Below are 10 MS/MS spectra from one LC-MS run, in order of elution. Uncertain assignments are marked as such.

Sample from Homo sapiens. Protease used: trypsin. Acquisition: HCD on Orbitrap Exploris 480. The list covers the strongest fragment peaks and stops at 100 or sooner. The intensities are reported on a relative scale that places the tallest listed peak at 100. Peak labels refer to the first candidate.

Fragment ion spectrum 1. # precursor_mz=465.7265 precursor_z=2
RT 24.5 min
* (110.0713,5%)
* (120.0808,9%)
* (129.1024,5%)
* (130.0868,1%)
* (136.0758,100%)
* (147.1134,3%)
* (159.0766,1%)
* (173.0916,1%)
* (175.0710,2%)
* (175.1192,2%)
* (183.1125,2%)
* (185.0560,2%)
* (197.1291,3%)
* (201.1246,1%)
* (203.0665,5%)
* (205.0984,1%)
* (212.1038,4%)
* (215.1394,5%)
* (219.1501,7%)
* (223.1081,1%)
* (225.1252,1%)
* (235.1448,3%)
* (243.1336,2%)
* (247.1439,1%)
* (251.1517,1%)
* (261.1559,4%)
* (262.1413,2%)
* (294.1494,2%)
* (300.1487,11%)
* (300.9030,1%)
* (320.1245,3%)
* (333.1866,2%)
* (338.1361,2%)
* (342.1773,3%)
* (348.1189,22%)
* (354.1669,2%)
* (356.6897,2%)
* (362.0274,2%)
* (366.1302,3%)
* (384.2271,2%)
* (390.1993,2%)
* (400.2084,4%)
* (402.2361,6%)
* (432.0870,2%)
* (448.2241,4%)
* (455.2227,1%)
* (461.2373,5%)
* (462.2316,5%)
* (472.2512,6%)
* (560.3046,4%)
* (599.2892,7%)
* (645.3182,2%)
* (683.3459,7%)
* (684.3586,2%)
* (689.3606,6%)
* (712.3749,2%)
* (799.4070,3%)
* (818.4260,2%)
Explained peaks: 300.15: y5 2+; 599.29: y5; 110.07: immonium H; 462.23: y4; 400.21: y7 2+; 799.41: y7; 712.37: y6; 333.19: y3; 175.12: y1; 356.69: y6 2+; 223.11: y4-NH3 2+
Potential peptides:
1) MSLHEASR - 90%
Elemental formula: C37H63N13O13S | Explained intensity: 14% | Cleavages seen: 6 of 7 | Protein match: Epiplakin (EPPK1, P58107) | Location: 1911-1918 | Observed mass: 929.438 Da

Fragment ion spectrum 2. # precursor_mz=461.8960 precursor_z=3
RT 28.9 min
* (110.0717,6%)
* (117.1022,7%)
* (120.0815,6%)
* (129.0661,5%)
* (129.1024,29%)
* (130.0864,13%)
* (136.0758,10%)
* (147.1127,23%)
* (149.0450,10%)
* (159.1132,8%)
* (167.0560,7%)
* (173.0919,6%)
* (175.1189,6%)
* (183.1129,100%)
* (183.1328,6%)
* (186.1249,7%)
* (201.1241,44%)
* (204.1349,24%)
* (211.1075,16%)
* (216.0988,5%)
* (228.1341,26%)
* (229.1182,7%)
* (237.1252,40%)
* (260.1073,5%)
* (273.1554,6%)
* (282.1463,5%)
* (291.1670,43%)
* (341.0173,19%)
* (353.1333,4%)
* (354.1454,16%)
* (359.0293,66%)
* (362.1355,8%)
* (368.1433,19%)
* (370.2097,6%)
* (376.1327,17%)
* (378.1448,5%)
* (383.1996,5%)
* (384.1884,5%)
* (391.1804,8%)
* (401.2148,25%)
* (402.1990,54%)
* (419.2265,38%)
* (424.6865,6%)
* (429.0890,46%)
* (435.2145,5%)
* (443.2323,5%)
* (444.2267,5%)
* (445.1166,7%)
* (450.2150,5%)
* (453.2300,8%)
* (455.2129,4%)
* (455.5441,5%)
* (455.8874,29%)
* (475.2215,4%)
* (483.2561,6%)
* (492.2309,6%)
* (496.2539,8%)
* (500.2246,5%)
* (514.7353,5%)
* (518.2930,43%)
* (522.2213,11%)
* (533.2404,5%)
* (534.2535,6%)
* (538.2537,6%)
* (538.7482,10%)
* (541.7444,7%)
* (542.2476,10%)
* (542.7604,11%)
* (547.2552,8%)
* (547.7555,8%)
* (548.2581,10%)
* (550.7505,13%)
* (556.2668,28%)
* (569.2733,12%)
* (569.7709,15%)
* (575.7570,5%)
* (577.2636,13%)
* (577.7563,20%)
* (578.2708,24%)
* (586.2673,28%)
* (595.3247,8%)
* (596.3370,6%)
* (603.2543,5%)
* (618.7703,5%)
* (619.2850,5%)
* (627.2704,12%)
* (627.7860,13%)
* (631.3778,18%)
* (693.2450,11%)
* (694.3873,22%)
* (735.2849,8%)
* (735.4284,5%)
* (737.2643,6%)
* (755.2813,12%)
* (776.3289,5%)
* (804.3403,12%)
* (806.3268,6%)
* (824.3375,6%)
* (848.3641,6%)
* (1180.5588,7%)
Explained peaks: 402.20: y4-NH3; 201.12: a2; 518.29: y5; 291.17: y3; 419.23: y4; 455.89: prec-H2O 3+; 129.10: y1-H2O; 401.21: y4-H2O; 204.13: y2; 147.11: y1; 631.38: y6; 211.11: b2-H2O; 569.77: y11-NH3 2+; 130.09: y1-NH3; 569.27: y11-H2O 2+; 542.76: y10 2+; 735.28: b7-H2O; 1180.56: b11; 229.12: b2; 186.12: y2-H2O; 273.16: y3-H2O; 848.36: b8-H2O; 534.25: y10-NH3 2+; 435.21: y8 2+; 282.15: b3-H2O; 383.20: b4-H2O
Potential peptides:
1) EVATNSELVQSGK and a sodium ion in place of a proton (+21.982 Da), position not fixed by the fragments - 90%
Observed mass: 1382.666 Da

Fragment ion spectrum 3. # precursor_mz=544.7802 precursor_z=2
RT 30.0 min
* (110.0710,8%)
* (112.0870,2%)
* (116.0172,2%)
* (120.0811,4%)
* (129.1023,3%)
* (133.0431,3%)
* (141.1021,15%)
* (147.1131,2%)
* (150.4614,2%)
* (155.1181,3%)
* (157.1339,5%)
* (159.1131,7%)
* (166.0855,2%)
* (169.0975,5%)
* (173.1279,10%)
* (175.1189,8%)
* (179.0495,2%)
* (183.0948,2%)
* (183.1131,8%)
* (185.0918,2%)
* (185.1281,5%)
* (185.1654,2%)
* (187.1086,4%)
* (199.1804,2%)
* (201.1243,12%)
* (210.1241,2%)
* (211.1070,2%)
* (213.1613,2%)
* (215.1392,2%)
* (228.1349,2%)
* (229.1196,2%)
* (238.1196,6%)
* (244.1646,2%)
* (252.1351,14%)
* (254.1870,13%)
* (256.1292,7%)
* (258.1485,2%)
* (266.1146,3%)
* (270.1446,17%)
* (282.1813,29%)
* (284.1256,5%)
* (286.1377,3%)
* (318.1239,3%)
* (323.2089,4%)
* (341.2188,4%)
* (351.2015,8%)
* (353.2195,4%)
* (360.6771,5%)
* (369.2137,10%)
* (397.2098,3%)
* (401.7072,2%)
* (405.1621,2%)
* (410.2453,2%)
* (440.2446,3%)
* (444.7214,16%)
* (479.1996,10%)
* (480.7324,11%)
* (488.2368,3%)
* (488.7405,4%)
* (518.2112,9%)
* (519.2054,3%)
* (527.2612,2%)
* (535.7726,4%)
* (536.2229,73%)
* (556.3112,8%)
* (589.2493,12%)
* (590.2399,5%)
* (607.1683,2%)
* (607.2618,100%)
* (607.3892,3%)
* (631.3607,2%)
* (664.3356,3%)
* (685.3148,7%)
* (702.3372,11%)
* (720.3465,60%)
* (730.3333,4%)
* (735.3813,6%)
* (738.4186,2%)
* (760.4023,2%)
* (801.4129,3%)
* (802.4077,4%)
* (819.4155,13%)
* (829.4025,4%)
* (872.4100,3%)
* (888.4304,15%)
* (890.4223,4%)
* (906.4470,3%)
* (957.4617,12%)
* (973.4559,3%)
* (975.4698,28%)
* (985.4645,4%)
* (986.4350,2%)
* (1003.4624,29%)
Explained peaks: 607.26: y6; 536.22: y5; 720.35: y7; 282.18: internal S[Dehydrated]VL; 975.47: y10; 270.14: b3; 444.72: y9 2+; 141.10: internal S[Dehydrated]V-CO; 888.43: y9; 252.14: b3-H2O; 819.42: y8; 957.46: y10-H2O; 589.25: y6-H2O; 201.12: b2; 702.34: y7-H2O; 479.20: y4; 369.21: b4; 173.13: a2; 518.21: y5-H2O; 175.12: y1; 351.20: b4-H2O; 183.11: b2-H2O; 256.13: internal SS[Dehydrated]V; 238.12: internal SS[Dehydrated]V-H2O; 157.13: internal LA-CO; 169.10: internal S[Dehydrated]V; 360.68: y7 2+; 590.24: y6-NH3; 185.13: internal LA; 353.22: internal S[Dehydrated]VLA; 535.77: prec-H2O 2+; 341.22: a4; 488.24: y10 2+; 133.04: immonium C(cam); 318.12: y2-NH3; 185.17: internal VL-CO; 213.16: internal VL; 112.09: immonium R-NH3
Potential peptides:
1) ISS[Dehydrated]VLAGGSC[Carbamidomethyl]R - 90%
Elemental formula: C44H77N15O15S | Explained intensity: 72% | Cleavages seen: 8 of 10 | Observed mass: 1087.546 Da

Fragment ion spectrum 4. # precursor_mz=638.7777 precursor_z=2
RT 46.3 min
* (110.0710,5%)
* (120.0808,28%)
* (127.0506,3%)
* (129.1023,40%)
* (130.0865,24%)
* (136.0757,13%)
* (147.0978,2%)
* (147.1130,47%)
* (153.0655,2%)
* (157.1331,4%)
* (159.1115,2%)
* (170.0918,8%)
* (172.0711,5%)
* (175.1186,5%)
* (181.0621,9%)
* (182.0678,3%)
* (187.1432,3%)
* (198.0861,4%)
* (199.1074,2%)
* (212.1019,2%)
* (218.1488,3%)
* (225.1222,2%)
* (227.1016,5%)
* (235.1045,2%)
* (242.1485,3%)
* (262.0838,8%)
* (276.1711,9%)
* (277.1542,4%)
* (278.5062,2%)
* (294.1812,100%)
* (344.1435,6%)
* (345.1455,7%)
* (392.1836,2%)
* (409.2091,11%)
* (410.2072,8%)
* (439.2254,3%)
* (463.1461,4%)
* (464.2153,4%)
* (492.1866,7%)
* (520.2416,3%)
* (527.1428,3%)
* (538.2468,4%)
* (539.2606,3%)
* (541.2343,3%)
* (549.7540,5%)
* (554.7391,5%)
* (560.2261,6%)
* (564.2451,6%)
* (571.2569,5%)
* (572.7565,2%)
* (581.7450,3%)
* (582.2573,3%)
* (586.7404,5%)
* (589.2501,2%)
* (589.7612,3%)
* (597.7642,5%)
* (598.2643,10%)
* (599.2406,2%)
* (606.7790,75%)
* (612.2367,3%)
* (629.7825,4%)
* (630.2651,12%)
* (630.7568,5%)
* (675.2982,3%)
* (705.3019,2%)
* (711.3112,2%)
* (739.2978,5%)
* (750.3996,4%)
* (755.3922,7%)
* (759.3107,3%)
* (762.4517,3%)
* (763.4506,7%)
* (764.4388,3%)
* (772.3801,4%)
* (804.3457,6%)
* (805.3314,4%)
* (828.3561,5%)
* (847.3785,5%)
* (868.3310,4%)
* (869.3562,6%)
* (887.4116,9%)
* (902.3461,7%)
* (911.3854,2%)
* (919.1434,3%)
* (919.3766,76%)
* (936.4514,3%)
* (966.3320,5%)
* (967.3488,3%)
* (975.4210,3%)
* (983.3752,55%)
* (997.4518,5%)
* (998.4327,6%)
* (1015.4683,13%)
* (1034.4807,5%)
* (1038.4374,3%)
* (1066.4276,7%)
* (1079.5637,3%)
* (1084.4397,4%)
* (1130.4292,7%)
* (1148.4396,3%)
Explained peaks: 294.18: y2; 919.38: b8-CH4SO; 606.78: prec-CH4SO 2+; 983.38: b8; 147.11: y1; 129.10: y1-H2O; 120.08: immonium F; 130.09: y1-NH3; 1015.47: y8; 630.27: prec-NH3 2+; 409.21: y3; 276.17: y2-H2O; 887.41: y7; 262.08: b2; 1130.43: b9; 344.14: internal VED; 998.43: y8-NH3; 804.35: b7-CH4SO; 966.33: b8-NH3; 997.45: y8-H2O; 739.30: b6; 629.78: prec-H2O 2+; 750.40: y6; 868.33: b7; 198.09: b2-CH4SO; 277.15: y2-NH3; 538.25: y4; 527.14: b4; 520.24: y4-H2O; 392.18: y3-NH3; 711.31: a6; 572.76: y9-H2O 2+
Potential peptides:
1) NM[Oxidation]QDLVEDFK with a sodium ion in place of a proton (+21.982 Da) (unlocalised) - 90%
Protein match: Keratin, type II cytoskeletal 5 (KRT5, P13647) | Location: 246-255 | Observed mass: 1275.541 Da

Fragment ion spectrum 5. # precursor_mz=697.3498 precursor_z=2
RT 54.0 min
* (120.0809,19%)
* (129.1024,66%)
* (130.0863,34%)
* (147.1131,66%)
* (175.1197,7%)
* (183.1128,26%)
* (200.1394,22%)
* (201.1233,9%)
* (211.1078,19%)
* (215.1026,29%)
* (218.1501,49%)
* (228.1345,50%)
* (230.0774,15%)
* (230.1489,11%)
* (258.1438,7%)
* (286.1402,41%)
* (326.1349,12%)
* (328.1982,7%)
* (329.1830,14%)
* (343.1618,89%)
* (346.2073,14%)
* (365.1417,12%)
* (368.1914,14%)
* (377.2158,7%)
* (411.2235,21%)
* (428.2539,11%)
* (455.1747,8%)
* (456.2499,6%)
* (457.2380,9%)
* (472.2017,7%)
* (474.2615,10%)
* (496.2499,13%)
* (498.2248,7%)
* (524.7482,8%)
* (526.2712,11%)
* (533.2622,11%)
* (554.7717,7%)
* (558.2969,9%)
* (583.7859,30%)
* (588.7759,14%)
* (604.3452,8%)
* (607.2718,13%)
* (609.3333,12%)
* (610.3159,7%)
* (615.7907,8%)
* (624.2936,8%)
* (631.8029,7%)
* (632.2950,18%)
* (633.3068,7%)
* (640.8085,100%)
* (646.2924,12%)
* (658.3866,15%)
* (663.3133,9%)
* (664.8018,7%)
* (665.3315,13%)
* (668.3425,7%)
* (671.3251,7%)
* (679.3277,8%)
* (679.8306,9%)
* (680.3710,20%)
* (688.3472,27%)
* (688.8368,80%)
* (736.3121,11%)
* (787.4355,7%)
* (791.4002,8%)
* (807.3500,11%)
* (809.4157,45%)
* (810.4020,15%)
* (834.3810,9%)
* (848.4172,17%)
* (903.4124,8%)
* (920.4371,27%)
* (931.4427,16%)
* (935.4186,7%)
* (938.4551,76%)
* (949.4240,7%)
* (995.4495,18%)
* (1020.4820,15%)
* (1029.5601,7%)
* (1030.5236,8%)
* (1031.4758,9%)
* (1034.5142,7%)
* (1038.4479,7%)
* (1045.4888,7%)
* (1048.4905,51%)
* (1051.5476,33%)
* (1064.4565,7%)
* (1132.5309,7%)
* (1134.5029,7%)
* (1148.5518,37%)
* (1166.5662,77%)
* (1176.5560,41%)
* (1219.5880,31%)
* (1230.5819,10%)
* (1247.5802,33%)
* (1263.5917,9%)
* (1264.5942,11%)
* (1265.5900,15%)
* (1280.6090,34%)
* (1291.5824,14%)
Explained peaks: 640.81: y11 2+; 343.16: b3; 688.84: prec-NH3 2+; 1166.57: y10; 938.46: y8; 129.10: y1-H2O; 147.11: y1; 1048.49: b9; 228.13: b2; 218.15: y2; 1176.56: b10; 1148.55: y10-H2O; 130.09: y1-NH3; 1280.61: y11; 1051.55: y9; 1247.58: b11; 1219.59: a11; 583.79: y10 2+; 920.44: b8; 688.35: prec-H2O 2+; 200.14: a2; 211.11: b2-NH3; 632.30: y11-NH3 2+; 1265.59: y11-NH3 M+2; 658.39: y6; 230.08: internal ND; 329.18: y3-NH3; 346.21: y3; 607.27: b5; 326.13: b3-NH3; 807.35: b7; 428.25: a4; 526.27: y9 2+; 1264.59: y11-NH3 M+1; 736.31: b6; 474.26: y4; 1263.59: y11-NH3; 1031.48: b9-NH3; 201.12: y2-NH3; 457.24: y4-NH3; 903.41: b8-NH3; 631.80: y11-H2O 2+; 787.44: y7; 1034.51: y9-NH3; 328.20: y3-H2O; 456.25: b4
Potential peptides:
1) LNDLEEALQQAK, carrying a sodium ion in place of a proton (+21.982 Da) at an undetermined site - 90%
Protein match: Keratin, type II cytoskeletal 2 epidermal (KRT2, P35908) | Location: 442-453 | Observed mass: 1392.685 Da

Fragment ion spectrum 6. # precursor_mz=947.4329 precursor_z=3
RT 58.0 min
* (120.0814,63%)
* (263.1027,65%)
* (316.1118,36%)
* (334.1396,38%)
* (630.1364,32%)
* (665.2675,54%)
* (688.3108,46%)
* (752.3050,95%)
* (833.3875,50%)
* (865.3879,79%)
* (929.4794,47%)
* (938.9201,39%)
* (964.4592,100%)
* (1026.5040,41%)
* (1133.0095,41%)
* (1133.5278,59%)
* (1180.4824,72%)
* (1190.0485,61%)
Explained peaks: 964.46: y8; 752.31: y6; 865.39: y7; 263.10: b2; 120.08: immonium F; 1133.53: y10-NH3; 665.27: y5; 1133.01: y20 2+; 938.92: b17 2+; 334.14: b3; 316.11: internal DAE
Potential peptides:
1) FDAELSQMQTHVSDTSVVLSM[Oxidation]DNNR - 90%
Elemental formula: C116H186N34O45S2 | Explained intensity: 66% | Cleavages seen: 7 of 24 | Protein match: Keratin, type II cytoskeletal 5 (KRT5, P13647) | Location: 307-331 | Observed mass: 2839.277 Da

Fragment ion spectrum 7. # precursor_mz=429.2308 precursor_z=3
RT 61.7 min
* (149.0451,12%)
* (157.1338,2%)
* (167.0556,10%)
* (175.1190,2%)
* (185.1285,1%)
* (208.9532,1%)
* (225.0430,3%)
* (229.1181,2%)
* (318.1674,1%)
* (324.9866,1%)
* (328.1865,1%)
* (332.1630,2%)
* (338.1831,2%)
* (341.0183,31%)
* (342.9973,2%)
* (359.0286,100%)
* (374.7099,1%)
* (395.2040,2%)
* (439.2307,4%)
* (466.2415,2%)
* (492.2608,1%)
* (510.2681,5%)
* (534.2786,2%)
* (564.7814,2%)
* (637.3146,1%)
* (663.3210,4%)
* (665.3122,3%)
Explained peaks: 510.27: y4; 439.23: y3; 157.13: a2; 175.12: y1; 338.18: y2; 492.26: y4-H2O; 185.13: b2
Potential peptides:
1) LALDVEIATYR and a sodium ion in place of a proton (+21.982 Da), position not fixed by the fragments - 40%
Observed mass: 1284.671 Da

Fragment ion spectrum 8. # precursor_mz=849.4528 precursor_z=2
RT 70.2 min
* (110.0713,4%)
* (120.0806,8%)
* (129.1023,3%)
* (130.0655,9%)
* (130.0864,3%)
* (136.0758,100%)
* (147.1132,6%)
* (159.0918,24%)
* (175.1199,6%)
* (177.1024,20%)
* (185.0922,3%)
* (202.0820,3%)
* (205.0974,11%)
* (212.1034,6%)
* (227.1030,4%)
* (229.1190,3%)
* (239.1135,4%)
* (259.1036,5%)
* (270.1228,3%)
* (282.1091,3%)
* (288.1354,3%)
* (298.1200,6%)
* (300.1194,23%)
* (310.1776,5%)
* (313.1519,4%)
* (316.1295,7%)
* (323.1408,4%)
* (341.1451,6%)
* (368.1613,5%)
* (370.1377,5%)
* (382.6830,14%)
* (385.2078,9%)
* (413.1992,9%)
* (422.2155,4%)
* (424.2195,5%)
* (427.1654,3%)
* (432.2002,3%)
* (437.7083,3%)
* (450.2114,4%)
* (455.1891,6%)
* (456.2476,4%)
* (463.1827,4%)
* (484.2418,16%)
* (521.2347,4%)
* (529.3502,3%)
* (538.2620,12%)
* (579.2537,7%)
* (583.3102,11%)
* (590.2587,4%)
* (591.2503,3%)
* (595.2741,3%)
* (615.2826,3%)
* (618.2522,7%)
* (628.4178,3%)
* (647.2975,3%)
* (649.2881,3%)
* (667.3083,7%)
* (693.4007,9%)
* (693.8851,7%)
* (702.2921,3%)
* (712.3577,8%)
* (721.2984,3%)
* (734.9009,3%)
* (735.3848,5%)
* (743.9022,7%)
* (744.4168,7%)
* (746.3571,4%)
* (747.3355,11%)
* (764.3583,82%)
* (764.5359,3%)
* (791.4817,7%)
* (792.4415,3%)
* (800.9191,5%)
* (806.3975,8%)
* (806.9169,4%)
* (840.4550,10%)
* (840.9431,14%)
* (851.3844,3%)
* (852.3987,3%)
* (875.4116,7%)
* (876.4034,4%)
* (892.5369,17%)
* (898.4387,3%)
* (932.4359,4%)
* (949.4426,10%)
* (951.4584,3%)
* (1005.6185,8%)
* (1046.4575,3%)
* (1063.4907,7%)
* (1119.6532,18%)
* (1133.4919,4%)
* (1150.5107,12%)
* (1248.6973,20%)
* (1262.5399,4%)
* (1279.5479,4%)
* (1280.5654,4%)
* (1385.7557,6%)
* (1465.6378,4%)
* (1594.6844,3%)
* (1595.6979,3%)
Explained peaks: 136.08: immonium Y; 1248.70: y10; 1119.65: y9; 892.54: y7; 840.94: prec-NH3 2+; 840.46: prec-H2O 2+; 1005.62: y8; 743.90: y12 2+; 579.25: b5; 791.48: y6; 212.10: b2; 175.12: y1; 1385.76: y11; 800.92: y13 2+; 735.38: y12-NH3 2+; 450.21: b4; 313.15: b3; 110.07: immonium H; 422.22: a4; 529.35: y4; 628.42: y5; 734.90: y12-H2O 2+; 432.20: b4-H2O
Potential peptides:
1) PNTHENLTYVQLLR - 99%
Elemental formula: C75H120N22O23 | Explained intensity: 33% | Cleavages seen: 11 of 13 | Protein match: Epiplakin (EPPK1, P58107) | Observed mass: 1696.891 Da

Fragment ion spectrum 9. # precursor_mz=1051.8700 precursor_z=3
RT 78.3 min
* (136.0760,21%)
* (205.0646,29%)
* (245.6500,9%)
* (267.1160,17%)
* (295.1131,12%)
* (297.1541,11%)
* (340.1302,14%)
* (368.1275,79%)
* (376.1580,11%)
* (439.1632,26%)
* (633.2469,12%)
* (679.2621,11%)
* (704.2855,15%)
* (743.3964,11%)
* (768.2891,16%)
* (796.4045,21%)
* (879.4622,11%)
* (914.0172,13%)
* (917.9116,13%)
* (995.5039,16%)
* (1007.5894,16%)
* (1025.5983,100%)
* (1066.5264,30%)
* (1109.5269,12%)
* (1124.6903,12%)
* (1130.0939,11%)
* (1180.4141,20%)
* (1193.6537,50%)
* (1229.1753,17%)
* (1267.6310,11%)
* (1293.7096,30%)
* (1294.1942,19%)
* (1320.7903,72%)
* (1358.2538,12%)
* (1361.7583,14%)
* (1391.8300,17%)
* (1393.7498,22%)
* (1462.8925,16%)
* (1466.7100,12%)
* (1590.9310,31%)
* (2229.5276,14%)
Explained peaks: 1025.60: y9; 368.13: b3; 1320.79: y12; 1193.65: y23 2+; 1590.93: y16; 1293.71: y25 2+; 205.06: b2; 439.16: b4; 1393.75: y27 2+; 136.08: immonium Y; 1391.83: y13; 1229.18: y24 2+; 1007.59: y9-H2O; 768.29: b7; 704.29: b7-CH4SO; 340.13: a3; 914.02: y18 2+; 297.15: internal PQA
Potential peptides:
1) M[Oxidation]GYAEEAPYDAIHVGAAAPVVPQALIDQLK - 90%
Elemental formula: C142H221N35O44S | Explained intensity: 64% | Cleavages seen: 11 of 29 | Protein match: Protein-L-isoaspartate(D-aspartate) O-methyltransferase (PCMT1, P22061) | Location: 145-174 | Observed mass: 3152.588 Da

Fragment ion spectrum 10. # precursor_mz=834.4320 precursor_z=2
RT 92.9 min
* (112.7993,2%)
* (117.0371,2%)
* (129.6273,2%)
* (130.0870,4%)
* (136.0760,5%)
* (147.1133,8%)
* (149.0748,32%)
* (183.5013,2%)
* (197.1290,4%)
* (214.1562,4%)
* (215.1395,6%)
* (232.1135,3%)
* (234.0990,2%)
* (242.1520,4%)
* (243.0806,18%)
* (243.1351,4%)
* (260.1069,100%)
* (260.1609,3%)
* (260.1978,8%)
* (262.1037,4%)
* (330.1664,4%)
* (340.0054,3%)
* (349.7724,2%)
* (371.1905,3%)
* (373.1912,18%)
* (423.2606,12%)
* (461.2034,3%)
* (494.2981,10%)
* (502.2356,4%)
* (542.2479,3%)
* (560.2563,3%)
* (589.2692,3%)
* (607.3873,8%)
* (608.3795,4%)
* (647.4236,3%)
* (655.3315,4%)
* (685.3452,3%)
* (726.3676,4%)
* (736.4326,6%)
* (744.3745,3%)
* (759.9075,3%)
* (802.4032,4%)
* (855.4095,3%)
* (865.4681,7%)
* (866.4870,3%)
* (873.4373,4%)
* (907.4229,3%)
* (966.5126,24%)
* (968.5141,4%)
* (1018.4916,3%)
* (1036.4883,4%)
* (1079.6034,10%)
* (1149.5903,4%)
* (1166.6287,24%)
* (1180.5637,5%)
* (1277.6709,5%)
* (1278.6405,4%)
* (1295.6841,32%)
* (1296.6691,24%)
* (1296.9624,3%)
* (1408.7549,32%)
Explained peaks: 260.11: b2; 1408.75: y12; 1295.68: y11; 966.51: y8; 1166.63: y10; 373.19: b3; 243.08: b2-NH3; 423.26: y3; 1079.60: y9; 494.30: y4; 607.39: y5; 147.11: y1; 260.20: y2; 865.47: y7; 736.43: y6; 215.14: internal LT; 1277.67: y11-H2O; 136.08: immonium Y; 243.14: internal IE; 242.15: internal QI; 214.16: internal QI-CO; 1149.59: y10-NH3; 330.17: internal IES; 130.09: y1-NH3; 1278.64: y11-NH3; 502.24: b4; 197.13: internal LT-H2O; 232.11: a2; 759.91: y13-H2O 2+; 589.27: b5; 371.19: internal QIE
Potential peptides:
1) MQIESLTEELAYLK - 99%
Elemental formula: C74H122N16O25S | Explained intensity: 72% | Cleavages seen: 12 of 13 | Protein match: Keratin, type I cytoskeletal 10 (KRT10, P13645) | Location: 271-284 | Observed mass: 1666.849 Da